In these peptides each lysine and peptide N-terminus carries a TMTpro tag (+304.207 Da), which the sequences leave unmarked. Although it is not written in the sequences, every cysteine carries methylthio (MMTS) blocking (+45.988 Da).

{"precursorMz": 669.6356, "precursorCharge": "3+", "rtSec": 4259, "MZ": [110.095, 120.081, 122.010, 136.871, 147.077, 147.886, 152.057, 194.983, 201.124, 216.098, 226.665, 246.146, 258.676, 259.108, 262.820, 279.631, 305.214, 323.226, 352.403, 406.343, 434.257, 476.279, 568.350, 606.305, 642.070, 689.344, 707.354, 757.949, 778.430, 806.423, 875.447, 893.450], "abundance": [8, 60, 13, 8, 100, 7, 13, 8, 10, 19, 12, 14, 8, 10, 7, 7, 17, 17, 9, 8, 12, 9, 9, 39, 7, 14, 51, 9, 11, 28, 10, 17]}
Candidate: EGDTVSQFDSICEVQ
Conf.: 99%
Alternative assignments: -
Mods: only the fixed ones | Chemical formula: C77[13C]7H132N18[15N]2O32S2 | Explained intensity: 70% | Cleavages seen: 7 of 14 | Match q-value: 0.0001 | Species: Homo sapiens | Precursor neutral mass: 2005.885 Da
Peaks accounted for: 120.081 is immonium F, 147.077 is y1, 201.124 is int. TV, 216.098 is int. SQ, 246.146 is y2, 305.214 is intact tag, 434.257 is b1, 606.305 is b3, 689.344 is b4-18, 707.354 is b4, 778.430 is a5, 806.423 is b5, 875.447 is b6-18, 893.450 is b6

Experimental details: The sample comes from Homo sapiens. The sample: strain: LNCaP; material: nuclear lysate. The protein sample was treated with trypsin for digestion. Tandem mass spectra were obtained on Orbitrap Exploris 480 by means of HCD fragmentation.